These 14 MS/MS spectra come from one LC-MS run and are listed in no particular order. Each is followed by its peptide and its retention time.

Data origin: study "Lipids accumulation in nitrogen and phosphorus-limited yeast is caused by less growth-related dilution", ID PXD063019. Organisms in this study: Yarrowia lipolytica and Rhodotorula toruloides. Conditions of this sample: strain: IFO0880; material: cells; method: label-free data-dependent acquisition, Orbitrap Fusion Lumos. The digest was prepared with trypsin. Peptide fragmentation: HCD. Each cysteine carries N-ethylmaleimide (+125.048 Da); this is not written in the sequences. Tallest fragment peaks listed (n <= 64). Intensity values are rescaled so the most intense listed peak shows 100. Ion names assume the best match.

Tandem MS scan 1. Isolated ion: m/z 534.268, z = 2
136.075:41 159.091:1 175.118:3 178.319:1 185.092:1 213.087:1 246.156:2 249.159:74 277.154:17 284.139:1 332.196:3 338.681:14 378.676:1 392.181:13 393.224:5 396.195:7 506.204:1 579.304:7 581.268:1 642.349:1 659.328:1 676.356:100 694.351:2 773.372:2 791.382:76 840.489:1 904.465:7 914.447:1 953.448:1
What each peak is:
175.118 y1
246.156 y2
393.224 y3
579.304 y4
676.356 y5
338.681 y5++
791.382 y6
396.195 y6++
904.465 y7
277.154 b2
392.181 b3
659.328 y5-NH3
773.372 y6-H2O
249.159 a2
185.092 internal DP-CO
213.087 internal DP
284.139 internal PW
136.075 immonium Y
159.091 immonium W
Shortlist: {"YIDPWFAR": "99%"}
tR = 65.6 min

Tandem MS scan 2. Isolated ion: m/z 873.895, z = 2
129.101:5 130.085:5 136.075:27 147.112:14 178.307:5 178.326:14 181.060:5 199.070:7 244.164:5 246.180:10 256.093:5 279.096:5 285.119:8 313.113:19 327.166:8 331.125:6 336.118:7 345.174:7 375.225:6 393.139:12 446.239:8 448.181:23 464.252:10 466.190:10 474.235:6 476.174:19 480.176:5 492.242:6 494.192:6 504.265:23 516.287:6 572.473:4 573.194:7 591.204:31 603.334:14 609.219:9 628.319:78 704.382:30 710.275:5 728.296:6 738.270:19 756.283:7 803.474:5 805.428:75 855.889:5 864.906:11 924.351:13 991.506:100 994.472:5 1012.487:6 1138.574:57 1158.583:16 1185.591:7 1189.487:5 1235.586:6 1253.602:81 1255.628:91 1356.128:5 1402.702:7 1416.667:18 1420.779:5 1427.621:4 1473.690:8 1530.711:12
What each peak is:
147.112 y1
246.180 y2
375.225 y3
504.265 y4
603.334 y5
704.382 y6
805.428 y7
991.506 y8
1138.574 y9
1253.602 y10
1416.667 y11
1473.690 y12
1530.711 y13
331.125 b4
494.192 b5
609.219 b6
756.283 b7
129.101 y1-H2O
130.085 y1-NH3
1235.586 y10-H2O
199.070 b2-H2O
256.093 b3-H2O
313.113 b4-H2O
476.174 b5-H2O
591.204 b6-H2O
738.270 b7-H2O
924.351 b8-H2O
466.190 a5
279.096 internal YD
336.118 internal GYD
393.139 internal GGYD
136.075 immonium Y
Shortlist: {"ESGGYDFWTTVEEVK": "99%"}
Probable co-eluting peptide: GSSLFPPIDTNTSWPK/2 at m/z 873.94, with y2 244.164, b4 345.174, b5 492.242, y10 1158.583, y11 1255.628, y12 1402.702
tR = 77.9 min

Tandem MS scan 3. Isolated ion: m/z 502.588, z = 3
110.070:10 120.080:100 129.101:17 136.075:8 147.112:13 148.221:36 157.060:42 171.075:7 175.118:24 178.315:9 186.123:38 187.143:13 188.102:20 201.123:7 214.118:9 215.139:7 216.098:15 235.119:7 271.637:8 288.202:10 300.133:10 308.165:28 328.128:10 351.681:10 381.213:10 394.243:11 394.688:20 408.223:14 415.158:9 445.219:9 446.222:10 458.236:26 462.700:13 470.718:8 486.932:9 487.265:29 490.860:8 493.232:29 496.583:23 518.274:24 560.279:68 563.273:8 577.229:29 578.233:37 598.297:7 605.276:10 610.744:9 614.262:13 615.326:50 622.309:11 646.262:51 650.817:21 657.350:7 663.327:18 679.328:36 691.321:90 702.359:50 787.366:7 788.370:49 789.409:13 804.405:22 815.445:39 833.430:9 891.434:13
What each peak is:
147.112 y1
381.213 y3
518.274 y4
615.326 y5
308.165 y5++
702.359 y6
351.681 y6++
815.445 y7
408.223 y7++
560.279 b6
691.321 b7
804.405 b8
891.434 b9
446.222 b9++
563.273 b11++
129.101 y1-H2O
201.123 y2-NH3
598.297 y5-NH3
271.637 b6-H2O++
787.366 b8-NH3
663.327 a7
496.583 parent-H2O+++
216.098 internal GTG
110.070 immonium H
136.075 immonium Y
Shortlist: {"RSTGTGMLSPHYAK": "99%"}
tR = 25.4 min

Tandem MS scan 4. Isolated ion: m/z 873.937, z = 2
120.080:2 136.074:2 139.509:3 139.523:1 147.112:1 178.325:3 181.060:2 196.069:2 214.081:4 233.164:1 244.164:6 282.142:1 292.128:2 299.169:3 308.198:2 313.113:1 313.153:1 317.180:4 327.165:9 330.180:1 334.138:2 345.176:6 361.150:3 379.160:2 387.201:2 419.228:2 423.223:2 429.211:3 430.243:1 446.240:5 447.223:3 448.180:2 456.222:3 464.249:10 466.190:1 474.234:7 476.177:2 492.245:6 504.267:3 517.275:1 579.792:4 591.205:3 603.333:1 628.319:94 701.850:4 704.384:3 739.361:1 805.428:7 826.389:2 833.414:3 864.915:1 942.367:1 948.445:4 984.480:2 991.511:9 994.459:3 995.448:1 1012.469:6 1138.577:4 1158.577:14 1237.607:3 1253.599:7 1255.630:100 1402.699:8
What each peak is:
147.112 y1
244.164 y2
430.243 y3
517.275 y4
833.414 y7
948.445 y8
1158.577 y10
579.792 y10++
1255.630 y11
628.319 y11++
1402.699 y12
701.850 y12++
345.176 b4
492.245 b5
214.081 b3-H2O
327.165 b4-H2O
474.234 b5-H2O
317.180 a4
464.249 a5
308.198 internal PPI
423.223 internal PPID
120.080 immonium F
Shortlist: {"GSSLFPPIDTNTSWPK": "99%"}
Probable co-eluting peptide: ESGGYDFWTTVEEVK/2 at m/z 873.90, with y4 504.267, y5 603.333, y6 704.384, y7 805.428, b8 942.367, y8 991.511, y9 1138.577, y10 1253.599
tR = 78.0 min

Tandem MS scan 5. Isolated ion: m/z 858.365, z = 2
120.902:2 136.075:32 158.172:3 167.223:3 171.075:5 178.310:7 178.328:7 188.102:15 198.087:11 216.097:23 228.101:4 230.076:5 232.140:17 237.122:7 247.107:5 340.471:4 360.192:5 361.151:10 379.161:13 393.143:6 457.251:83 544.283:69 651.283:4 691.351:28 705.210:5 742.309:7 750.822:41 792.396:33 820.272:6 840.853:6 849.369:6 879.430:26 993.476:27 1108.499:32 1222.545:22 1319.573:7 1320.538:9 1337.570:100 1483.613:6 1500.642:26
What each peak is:
232.140 y2
457.251 y4
544.283 y5
691.351 y6
792.396 y7
879.430 y8
993.476 y9
1108.499 y10
1222.545 y11
1337.570 y12
1500.642 y13
750.822 y13++
216.097 b2
379.161 b3
1319.573 y12-H2O
1320.538 y12-NH3
1483.613 y13-NH3
742.309 y13-NH3++
198.087 b2-H2O
361.151 b3-H2O
820.272 b7-NH3
188.102 a2
849.369 parent-H2O++
230.076 internal DN
393.143 internal YDN
136.075 immonium Y
Shortlist: {"NTYDNDNSTFSPQGR": "99%"}
tR = 31.0 min

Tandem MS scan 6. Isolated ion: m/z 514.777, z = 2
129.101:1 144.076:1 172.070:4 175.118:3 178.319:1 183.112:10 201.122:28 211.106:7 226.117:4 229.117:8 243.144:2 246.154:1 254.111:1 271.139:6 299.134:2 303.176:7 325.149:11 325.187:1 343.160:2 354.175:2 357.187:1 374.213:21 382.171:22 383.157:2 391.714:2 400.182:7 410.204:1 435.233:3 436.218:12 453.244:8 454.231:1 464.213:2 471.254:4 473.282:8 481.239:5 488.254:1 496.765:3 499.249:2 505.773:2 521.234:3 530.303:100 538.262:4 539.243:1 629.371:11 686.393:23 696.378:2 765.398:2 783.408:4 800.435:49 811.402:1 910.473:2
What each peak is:
175.118 y1
246.154 y2
303.176 y3
374.213 y4
473.282 y5
530.303 y6
629.371 y7
686.393 y8
800.435 y9
229.117 b2
343.160 b3
400.182 b4
499.249 b5
357.187 y4-NH3
211.106 b2-H2O
325.149 b3-H2O
382.171 b4-H2O
383.157 b4-NH3
481.239 b5-H2O
538.262 b6-H2O
539.243 b6-NH3
201.122 a2
471.254 a5
505.773 parent-H2O++
144.076 internal NG-CO
172.070 internal NG
271.139 internal VNG
Shortlist: {"EVNGVGVAGAR": "99%"}
tR = 26.3 min

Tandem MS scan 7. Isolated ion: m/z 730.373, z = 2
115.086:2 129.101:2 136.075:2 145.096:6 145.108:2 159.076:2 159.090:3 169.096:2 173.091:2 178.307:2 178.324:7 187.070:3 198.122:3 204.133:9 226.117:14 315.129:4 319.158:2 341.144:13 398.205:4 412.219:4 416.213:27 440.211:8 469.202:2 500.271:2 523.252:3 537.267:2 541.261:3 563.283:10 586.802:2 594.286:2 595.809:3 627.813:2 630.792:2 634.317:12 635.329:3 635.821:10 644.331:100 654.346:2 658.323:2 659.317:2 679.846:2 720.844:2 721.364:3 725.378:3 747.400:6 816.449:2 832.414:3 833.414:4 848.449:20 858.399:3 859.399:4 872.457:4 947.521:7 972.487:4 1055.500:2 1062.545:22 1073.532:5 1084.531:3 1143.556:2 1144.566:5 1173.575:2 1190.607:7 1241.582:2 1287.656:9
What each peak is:
204.133 y2
319.158 y3
416.213 y4
563.283 y5
634.317 y6
747.400 y7
848.449 y8
947.521 y9
1062.545 y10
1190.607 y11
595.809 y11++
1287.656 y12
644.331 y12++
679.846 y13++
173.091 b2
398.205 b4
129.101 y1-H2O
1173.575 y11-NH3
586.802 y11-H2O++
635.329 y12-H2O++
635.821 y12-NH3++
594.286 b6-H2O
145.096 a2
721.364 parent-H2O++
169.096 internal AP
198.122 internal PQ-CO
226.117 internal PQ
341.144 internal PQD
440.211 internal PQDV
541.261 internal PQDVT
654.346 internal PQDVTI
Shortlist: {"TAPQDVTIAFPDGK": "99%"}
tR = 58.2 min

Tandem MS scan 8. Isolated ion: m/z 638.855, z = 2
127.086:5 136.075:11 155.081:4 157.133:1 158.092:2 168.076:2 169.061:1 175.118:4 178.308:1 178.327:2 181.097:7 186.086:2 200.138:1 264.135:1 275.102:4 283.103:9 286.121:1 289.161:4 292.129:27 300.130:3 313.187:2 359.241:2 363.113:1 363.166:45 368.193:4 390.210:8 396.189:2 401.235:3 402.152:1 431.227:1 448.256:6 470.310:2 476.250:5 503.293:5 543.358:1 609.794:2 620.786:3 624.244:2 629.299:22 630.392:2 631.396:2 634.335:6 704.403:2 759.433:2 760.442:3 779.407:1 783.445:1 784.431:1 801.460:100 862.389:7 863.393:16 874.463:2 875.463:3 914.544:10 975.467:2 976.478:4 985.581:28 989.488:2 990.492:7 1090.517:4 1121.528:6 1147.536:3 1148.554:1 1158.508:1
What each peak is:
175.118 y1
470.310 y4
704.403 y6
801.460 y7
401.235 y7++
914.544 y8
985.581 y9
292.129 b2
363.166 b3
476.250 b4
158.092 y1-NH3
783.445 y7-H2O
784.431 y7-NH3
275.102 b2-NH3
264.135 a2
448.256 a4
313.187 internal QAI
431.227 internal SFPV
136.075 immonium Y
Shortlist: {"YQAIPSFPVVR": "99%"}
tR = 68.1 min

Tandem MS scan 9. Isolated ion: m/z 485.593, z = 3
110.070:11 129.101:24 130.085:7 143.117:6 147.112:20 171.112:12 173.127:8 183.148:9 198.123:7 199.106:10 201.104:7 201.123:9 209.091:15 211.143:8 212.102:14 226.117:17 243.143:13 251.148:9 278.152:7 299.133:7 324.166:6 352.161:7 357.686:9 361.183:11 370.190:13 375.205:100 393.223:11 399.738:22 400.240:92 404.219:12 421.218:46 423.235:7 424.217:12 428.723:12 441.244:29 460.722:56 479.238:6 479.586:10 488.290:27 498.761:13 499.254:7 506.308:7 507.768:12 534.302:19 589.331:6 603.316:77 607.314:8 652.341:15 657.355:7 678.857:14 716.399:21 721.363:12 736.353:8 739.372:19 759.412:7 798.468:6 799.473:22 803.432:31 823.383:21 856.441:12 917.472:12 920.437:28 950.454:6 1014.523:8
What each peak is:
147.112 y1
278.152 y2
375.205 y3
488.290 y4
603.316 y5
716.399 y6
803.432 y7
917.472 y8
1014.523 y9
507.768 y9++
243.143 b2
441.244 b4
652.341 b6
739.372 b7
370.190 b7++
129.101 y1-H2O
130.085 y1-NH3
498.761 y9-H2O++
499.254 y9-NH3++
226.117 b2-NH3
423.235 b4-H2O
424.217 b4-NH3
721.363 b7-H2O
361.183 b7-H2O++
950.454 b9-NH3
479.586 parent-H2O+++
171.112 internal PT-CO
173.127 internal SL-CO
183.148 internal IP-CO
199.106 internal PT
201.123 internal SL
211.143 internal IP
212.102 internal PN
299.133 internal PNS
Shortlist: {"NKPTPNSLDIPMK": "99%"}
tR = 43.3 min

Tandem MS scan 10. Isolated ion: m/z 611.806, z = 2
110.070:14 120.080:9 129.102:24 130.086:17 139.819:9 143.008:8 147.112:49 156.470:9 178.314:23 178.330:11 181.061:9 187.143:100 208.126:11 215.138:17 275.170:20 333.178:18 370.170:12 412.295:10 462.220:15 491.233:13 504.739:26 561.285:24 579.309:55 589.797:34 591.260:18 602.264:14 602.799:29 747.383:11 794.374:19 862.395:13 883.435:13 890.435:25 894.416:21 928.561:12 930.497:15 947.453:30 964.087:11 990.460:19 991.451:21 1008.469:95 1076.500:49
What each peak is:
147.112 y1
333.178 y3
462.220 y4
591.260 y5
894.416 y7
1008.469 y8
504.739 y8++
561.285 y9++
215.138 b2
890.435 b7
947.453 b8
1076.500 b9
129.102 y1-H2O
130.086 y1-NH3
990.460 y8-H2O
991.451 y8-NH3
187.143 a2
602.799 parent-H2O++
120.080 immonium F
Shortlist: {"TINFREEGEK": "99%"}
tR = 26.1 min

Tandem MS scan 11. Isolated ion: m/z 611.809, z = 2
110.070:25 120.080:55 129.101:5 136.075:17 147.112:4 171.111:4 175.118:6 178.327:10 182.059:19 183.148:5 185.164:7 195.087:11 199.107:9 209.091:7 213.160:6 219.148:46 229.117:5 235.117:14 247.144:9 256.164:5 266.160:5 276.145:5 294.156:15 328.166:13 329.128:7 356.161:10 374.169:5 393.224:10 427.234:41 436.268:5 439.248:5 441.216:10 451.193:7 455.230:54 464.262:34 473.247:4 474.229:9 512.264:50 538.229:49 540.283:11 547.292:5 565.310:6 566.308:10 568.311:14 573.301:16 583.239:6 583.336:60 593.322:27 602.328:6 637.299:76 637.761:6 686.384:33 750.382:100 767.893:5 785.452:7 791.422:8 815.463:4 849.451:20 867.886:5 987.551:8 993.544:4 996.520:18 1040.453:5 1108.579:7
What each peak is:
175.118 y1
451.193 y3
538.229 y4
637.299 y5
750.382 y6
849.451 y7
996.520 y8
547.292 y9++
374.169 b3
473.247 b4
474.229 y4-CH4SO
573.301 y5-CH4SO
686.384 y6-CH4SO
785.452 y7-CH4SO
209.091 b2-H2O
356.161 b3-H2O
455.230 b4-H2O
568.311 b5-H2O
199.107 a2
185.164 internal VL-CO
213.160 internal VL
219.148 internal FV-CO
247.144 internal FV
120.080 immonium F
Shortlist: {"EPFVLVSM(ox)ER": "99%"}
tR = 55.5 min

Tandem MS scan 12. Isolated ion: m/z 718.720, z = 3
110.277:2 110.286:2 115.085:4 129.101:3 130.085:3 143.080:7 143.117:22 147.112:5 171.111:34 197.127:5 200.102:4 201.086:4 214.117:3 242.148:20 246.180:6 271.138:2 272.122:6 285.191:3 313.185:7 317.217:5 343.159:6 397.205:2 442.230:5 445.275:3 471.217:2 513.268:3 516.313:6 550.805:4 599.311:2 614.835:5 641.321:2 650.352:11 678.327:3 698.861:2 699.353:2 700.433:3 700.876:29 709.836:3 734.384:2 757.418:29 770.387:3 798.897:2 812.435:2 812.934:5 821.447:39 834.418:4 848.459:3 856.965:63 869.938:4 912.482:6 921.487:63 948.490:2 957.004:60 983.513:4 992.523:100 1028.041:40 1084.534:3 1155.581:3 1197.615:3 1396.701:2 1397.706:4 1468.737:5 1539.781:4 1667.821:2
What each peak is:
147.112 y1
246.180 y2
317.217 y3
445.275 y4
516.313 y5
700.433 y7
550.805 y10++
614.835 y11++
650.352 y12++
700.876 y13++
757.418 y14++
821.447 y15++
856.965 y16++
921.487 y17++
957.004 y18++
992.523 y19++
1028.041 y20++
171.111 b2
242.148 b3
313.185 b4
442.230 b5
513.268 b6
641.321 b7
129.101 y1-H2O
130.085 y1-NH3
812.435 y15-H2O++
812.934 y15-NH3++
848.459 y16-NH3++
912.482 y17-H2O++
948.490 y18-NH3++
983.513 y19-H2O++
143.117 a2
285.191 a4
115.085 internal AA-CO
143.080 internal AA
200.102 internal AQ
201.086 internal AE
214.117 internal AAA
271.138 internal AQA
272.122 internal AAE
343.159 internal AAAE
Shortlist: {"VAAAEAQLTAQRDEAIAQAVK": "99%"}
tR = 50.0 min

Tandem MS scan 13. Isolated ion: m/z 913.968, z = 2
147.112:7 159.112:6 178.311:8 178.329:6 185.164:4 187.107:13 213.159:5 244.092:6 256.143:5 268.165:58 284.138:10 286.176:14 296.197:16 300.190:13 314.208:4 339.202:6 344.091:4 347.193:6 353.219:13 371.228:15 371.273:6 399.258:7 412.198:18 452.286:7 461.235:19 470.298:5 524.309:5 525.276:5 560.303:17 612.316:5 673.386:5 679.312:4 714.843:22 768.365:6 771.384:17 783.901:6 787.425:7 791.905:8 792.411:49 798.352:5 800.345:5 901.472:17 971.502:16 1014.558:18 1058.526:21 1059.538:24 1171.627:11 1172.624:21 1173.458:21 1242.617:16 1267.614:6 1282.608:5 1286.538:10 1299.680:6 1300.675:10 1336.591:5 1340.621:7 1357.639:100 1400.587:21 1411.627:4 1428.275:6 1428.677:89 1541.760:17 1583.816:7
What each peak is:
147.112 y1
347.193 y3
461.235 y4
560.303 y5
673.386 y6
787.425 y7
901.472 y8
1014.558 y9
1242.617 y10
1357.639 y11
1428.677 y12
714.843 y12++
1541.760 y13
771.384 y13++
187.107 b2
286.176 b3
399.258 b4
470.298 b5
1340.621 y11-NH3
268.165 b3-H2O
452.286 b5-H2O
159.112 a2
185.164 internal VL-CO
213.159 internal VL
300.190 internal SVL
344.091 internal DC
371.228 internal SVLA
Shortlist: {"VSVLADCLNNIVNAEK": "99%"}
Probable co-eluting peptide: ISLINLDEEYDDLM(ox)K/2 at m/z 913.94, with b3 314.208, y6 800.345, y9 1173.458, y10 1286.538, y11 1400.587
tR = 81.4 min

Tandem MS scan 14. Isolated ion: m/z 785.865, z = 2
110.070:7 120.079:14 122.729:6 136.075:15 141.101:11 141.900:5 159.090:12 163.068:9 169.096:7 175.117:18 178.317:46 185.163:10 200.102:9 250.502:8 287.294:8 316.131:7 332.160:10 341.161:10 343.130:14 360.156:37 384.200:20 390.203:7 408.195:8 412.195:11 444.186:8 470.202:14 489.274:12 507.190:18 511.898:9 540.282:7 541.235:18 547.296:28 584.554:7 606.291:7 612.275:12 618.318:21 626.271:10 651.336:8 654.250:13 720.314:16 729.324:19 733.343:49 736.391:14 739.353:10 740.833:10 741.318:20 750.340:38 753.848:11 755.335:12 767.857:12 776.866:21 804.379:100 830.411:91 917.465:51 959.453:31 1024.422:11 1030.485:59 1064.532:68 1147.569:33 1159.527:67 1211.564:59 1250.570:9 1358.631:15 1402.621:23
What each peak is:
175.117 y1
547.296 y4
830.411 y7
959.453 y8
1030.485 y9
1159.527 y10
1402.621 y12
750.340 y13++
169.096 b2
412.195 b4
541.235 b5
612.275 b6
741.318 b7
1024.422 b10
141.101 a2
384.200 a4
776.866 parent-H2O++
341.161 internal PGW
444.186 internal GWEA
470.202 internal PGWE
159.090 immonium W
Shortlist: {"APGWEAEPADWVSR": "99%"}
tR = 63.8 min